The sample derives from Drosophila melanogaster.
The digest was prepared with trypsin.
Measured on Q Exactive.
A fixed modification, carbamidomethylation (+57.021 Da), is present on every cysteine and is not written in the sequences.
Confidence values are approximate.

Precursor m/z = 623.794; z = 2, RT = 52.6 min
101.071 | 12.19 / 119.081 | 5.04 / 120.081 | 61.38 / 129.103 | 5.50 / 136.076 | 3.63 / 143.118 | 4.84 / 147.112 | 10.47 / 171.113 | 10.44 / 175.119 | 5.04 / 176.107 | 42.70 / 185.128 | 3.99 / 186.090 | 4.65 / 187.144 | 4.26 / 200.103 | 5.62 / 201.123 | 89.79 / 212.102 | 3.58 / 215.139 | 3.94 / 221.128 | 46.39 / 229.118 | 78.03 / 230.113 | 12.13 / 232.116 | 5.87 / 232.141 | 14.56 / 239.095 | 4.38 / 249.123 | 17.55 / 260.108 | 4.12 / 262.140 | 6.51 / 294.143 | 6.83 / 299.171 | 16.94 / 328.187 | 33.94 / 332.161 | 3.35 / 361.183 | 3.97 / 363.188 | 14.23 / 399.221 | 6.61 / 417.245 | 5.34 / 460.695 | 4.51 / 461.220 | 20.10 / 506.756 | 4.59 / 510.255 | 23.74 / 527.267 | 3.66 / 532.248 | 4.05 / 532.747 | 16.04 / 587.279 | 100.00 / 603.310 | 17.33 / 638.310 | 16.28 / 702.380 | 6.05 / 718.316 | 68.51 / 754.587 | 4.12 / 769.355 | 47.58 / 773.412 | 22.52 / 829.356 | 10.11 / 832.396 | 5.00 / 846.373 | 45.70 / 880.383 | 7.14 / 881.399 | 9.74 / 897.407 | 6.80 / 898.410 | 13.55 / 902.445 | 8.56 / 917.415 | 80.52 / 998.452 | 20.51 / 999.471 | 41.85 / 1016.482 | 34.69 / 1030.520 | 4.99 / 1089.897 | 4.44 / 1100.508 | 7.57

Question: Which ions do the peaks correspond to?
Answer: 147.112 is y1 +K | 262.140 is y2 +D | 363.188 is y3 +T | 510.255 is y4 +F | 638.310 is y5 +Q | 769.355 is y6 +M | 897.407 is y7 +Q | 998.452 is y8 +T | 249.123 is b2 +FT | 129.103 is y1-H2O | 880.383 is y7-NH3 | 332.161 is b3-H2O | 221.128 is a2 | 101.071 is Imm-Q | 120.081 is Imm-F

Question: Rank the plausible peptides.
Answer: FTTQMQFTDK
Confidence in the match: confident
Other contenders: none in contention
Likely also present: DIVAQMPEEGR, 2+, precursor 622.80. Ions: 175.119 is y1 | 229.118 is b2 | 232.141 is y2 | 328.187 is b3 | 361.183 is y3 | 399.221 is b4 | 587.279 is y5 | 718.316 is y6 | 846.373 is y7 | 917.415 is y8 | 1016.482 is y9